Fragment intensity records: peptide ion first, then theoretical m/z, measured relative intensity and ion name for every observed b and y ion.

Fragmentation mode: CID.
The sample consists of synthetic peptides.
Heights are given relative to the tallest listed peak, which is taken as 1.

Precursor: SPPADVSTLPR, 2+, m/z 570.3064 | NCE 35
175.119 = 0.02 (y1)
185.092 = 0.09 (b2)
272.172 = 0.13 (y2)
282.145 = 0.03 (b3)
336.706 = 0.01 (y6 2+)
353.182 = 0.06 (b4)
385.256 = 0.06 (y3)
468.209 = 0.09 (b5)
478.264 = 0.74 (y9 2+)
486.303 = 0.10 (y4)
526.790 = 0.30 (y10 2+)
573.336 = 0.02 (y5)
654.309 = 0.05 (b7)
672.404 = 0.16 (y6)
755.357 = 0.05 (b8)
787.431 = 0.17 (y7)
858.468 = 0.12 (y8)
868.441 = 0.10 (b9)
955.521 = 1.00 (y9)
965.494 = 0.01 (b10)

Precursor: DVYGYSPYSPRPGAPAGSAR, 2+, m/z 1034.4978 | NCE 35
435.187 = 0.01 (b4)
518.786 = 0.02 (y11 2+)
558.299 = 0.03 (y6)
562.302 = 0.02 (y12 2+)
692.360 = 0.04 (y14 2+)
735.876 = 0.03 (y15 2+)
783.411 = 0.15 (y9)
817.408 = 0.02 (y16 2+)
845.918 = 0.03 (y17 2+)
927.450 = 0.04 (y18 2+)
976.984 = 1.00 (y19 2+)
1285.585 = 0.05 (b11)
1286.660 = 0.03 (y13)
1510.696 = 0.02 (b14)
1893.877 = 0.02 (b19)

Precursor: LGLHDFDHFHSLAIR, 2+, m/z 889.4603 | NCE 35
284.197 = 0.03 (b3)
359.240 = 0.05 (y3)
399.693 = 0.04 (b7 2+)
421.256 = 0.07 (b4)
422.245 = 0.05 (y7 2+)
468.222 = 0.01 (b8 2+)
472.324 = 0.04 (y4)
490.775 = 0.03 (y8 2+)
536.283 = 0.20 (b5)
559.356 = 0.37 (y5)
610.286 = 0.03 (b10 2+)
621.823 = 0.03 (y10 2+)
653.802 = 0.03 (b11 2+)
679.336 = 0.09 (y11 2+)
683.351 = 0.15 (b6)
696.415 = 0.44 (y6)
745.862 = 0.19 (b13 2+)
747.865 = 0.39 (y12 2+)
798.378 = 0.59 (b7)
802.404 = 0.11 (b14 2+)
804.408 = 0.25 (y13 2+)
832.918 = 0.47 (y14 2+)
843.484 = 0.47 (y7)
935.437 = 0.13 (b8)
980.542 = 1.00 (y8)
1082.505 = 0.16 (b9)
1095.569 = 0.33 (y9)
1219.564 = 0.24 (b10)
1242.638 = 0.53 (y10)
1306.596 = 0.09 (b11)
1357.665 = 0.41 (y11)
1419.680 = 0.05 (b12)
1490.718 = 0.09 (b13)
1494.724 = 0.03 (y12)
1603.802 = 0.15 (b14)

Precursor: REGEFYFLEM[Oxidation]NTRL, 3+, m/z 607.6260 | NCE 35
288.203 = 0.07 (y2)
325.668 = 0.03 (y5 2+)
389.251 = 0.06 (y3)
390.189 = 0.06 (y6 2+)
391.677 = 0.03 (b6 2+)
446.731 = 0.10 (y7 2+)
465.211 = 0.23 (b7 2+)
472.215 = 0.01 (b4)
503.294 = 0.16 (y4)
520.266 = 0.10 (y8 2+)
521.753 = 0.23 (b8 2+)
586.275 = 0.39 (b9 2+)
619.283 = 0.06 (b5)
650.329 = 0.16 (y5)
659.792 = 0.11 (b10 2+)
716.814 = 0.16 (b11 2+)
767.338 = 0.23 (b12 2+)
768.364 = 0.06 (y12 2+)
779.372 = 0.26 (y6)
782.347 = 0.14 (b6)
845.388 = 1.00 (b13 2+)
892.456 = 0.07 (y7)
929.415 = 0.23 (b7)
1039.524 = 0.01 (y8)
1042.499 = 0.07 (b8)
1171.542 = 0.01 (b9)

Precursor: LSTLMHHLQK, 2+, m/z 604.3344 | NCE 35
201.123 = 0.25 (b2)
275.171 = 0.12 (y2)
302.171 = 0.06 (b3)
342.181 = 0.06 (b6 2+)
388.255 = 0.25 (y3)
397.211 = 0.25 (y6 2+)
415.255 = 0.12 (b4)
453.753 = 0.31 (y7 2+)
504.276 = 0.94 (y8 2+)
525.314 = 0.56 (y4)
531.282 = 1.00 (b9 2+)
546.296 = 0.25 (b5)
547.792 = 0.56 (y9 2+)
662.373 = 0.69 (y5)
683.354 = 0.31 (b6)
793.414 = 0.69 (y6)
820.413 = 0.31 (b7)
906.498 = 0.25 (y7)
933.497 = 0.50 (b8)
1007.545 = 0.50 (y8)
1061.556 = 0.50 (b9)
1094.578 = 0.19 (y9)

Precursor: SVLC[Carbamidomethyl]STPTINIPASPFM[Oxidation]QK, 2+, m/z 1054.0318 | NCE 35
422.207 = 0.02 (y3)
460.222 = 0.02 (b4)
631.334 = 0.02 (y11 2+)
648.302 = 0.04 (b6)
666.328 = 0.16 (y5)
730.384 = 0.02 (y13 2+)
753.360 = 0.11 (y6)
780.908 = 0.03 (y14 2+)
824.397 = 0.02 (y7)
846.403 = 0.02 (b8)
904.440 = 0.03 (y16 2+)
921.450 = 1.00 (y8)
959.487 = 0.08 (b9)
960.982 = 0.06 (y17 2+)
1010.516 = 0.04 (y18 2+)
1034.534 = 0.10 (y9)
1073.530 = 0.02 (b10)
1148.577 = 0.32 (y10)
1186.614 = 0.40 (b11)
1261.661 = 0.04 (y11)
1283.666 = 0.02 (b12)
1354.703 = 0.06 (b13)
1362.709 = 0.01 (y12)
1441.736 = 0.09 (b14)
1459.761 = 0.43 (y13)
1560.809 = 0.03 (y14)
1647.841 = 0.02 (y15)
1832.892 = 0.02 (b17)

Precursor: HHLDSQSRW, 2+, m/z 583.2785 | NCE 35
275.125 = 0.34 (b2)
388.209 = 0.03 (b3)
448.230 = 0.01 (y3)
481.234 = 0.12 (b8 2+)
503.236 = 0.11 (b4)
514.749 = 1.00 (y8 2+)
576.289 = 0.02 (y4)
663.321 = 0.23 (y5)
718.327 = 0.01 (b6)
778.348 = 0.23 (y6)
891.432 = 0.61 (y7)
1028.491 = 0.06 (y8)

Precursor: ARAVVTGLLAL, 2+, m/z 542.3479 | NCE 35
203.139 = 0.06 (y2)
316.223 = 0.03 (y3)
384.740 = 0.04 (b8 2+)
398.251 = 0.02 (b4)
441.282 = 0.37 (b9 2+)
476.801 = 1.00 (b10 2+)
486.329 = 0.02 (y5)
497.319 = 0.07 (b5)
587.376 = 0.04 (y6)
598.367 = 0.02 (b6)
686.445 = 0.01 (y7)
768.473 = 0.11 (b8)
881.557 = 0.18 (b9)
952.594 = 0.04 (b10)

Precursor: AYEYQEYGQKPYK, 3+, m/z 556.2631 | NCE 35
235.108 = 0.10 (b2)
364.150 = 0.03 (b3)
442.237 = 0.03 (y7 2+)
506.759 = 0.03 (y8 2+)
527.214 = 0.02 (b4)
570.788 = 0.03 (y9 2+)
652.320 = 0.47 (y10 2+)
716.841 = 1.00 (y11 2+)
798.372 = 0.11 (y12 2+)

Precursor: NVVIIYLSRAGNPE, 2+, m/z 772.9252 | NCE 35
245.113 = 0.37 (y2)
313.187 = 0.02 (b3)
359.156 = 0.05 (y3)
416.178 = 0.04 (y4)
426.271 = 0.02 (b4)
487.215 = 0.22 (y5)
539.355 = 0.02 (b5)
643.316 = 0.11 (y6)
650.872 = 0.03 (b12 2+)
699.399 = 0.02 (b13 2+)
702.419 = 0.03 (b6)
730.348 = 0.06 (y7)
815.503 = 0.04 (b7)
843.432 = 0.03 (y8)
902.535 = 0.07 (b8)
1006.495 = 0.04 (y9)
1058.636 = 0.47 (b9)
1119.579 = 0.02 (y10)
1129.673 = 0.16 (b10)
1186.694 = 0.11 (b11)
1232.663 = 0.01 (y11)
1300.737 = 1.00 (b12)

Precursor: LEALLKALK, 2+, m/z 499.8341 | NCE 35
147.113 = 0.03 (y1)
243.134 = 0.33 (b2)
260.197 = 0.02 (y2)
314.171 = 0.18 (b3)
331.234 = 0.09 (y3)
378.771 = 0.51 (y7 2+)
426.781 = 0.02 (b8 2+)
427.255 = 0.08 (b4)
443.292 = 0.14 (y8 2+)
459.329 = 0.13 (y4)
540.339 = 0.05 (b5)
572.413 = 0.27 (y5)
668.434 = 0.02 (b6)
685.497 = 0.21 (y6)
739.471 = 0.07 (b7)
756.534 = 1.00 (y7)
852.555 = 0.18 (b8)
885.577 = 0.08 (y8)

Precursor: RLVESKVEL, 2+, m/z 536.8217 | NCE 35
244.658 = 0.04 (y4 2+)
261.145 = 0.06 (y2)
270.192 = 0.02 (b2)
357.219 = 0.05 (b6 2+)
360.213 = 0.05 (y3)
369.261 = 0.11 (b3)
406.753 = 0.36 (b7 2+)
471.274 = 1.00 (b8 2+)
488.308 = 0.03 (y4)
498.303 = 0.48 (b4)
575.340 = 0.14 (y5)
585.336 = 0.20 (b5)
704.383 = 0.02 (y6)
713.430 = 0.71 (b6)
812.499 = 0.74 (b7)
916.535 = 0.02 (y8)
941.541 = 0.01 (b8)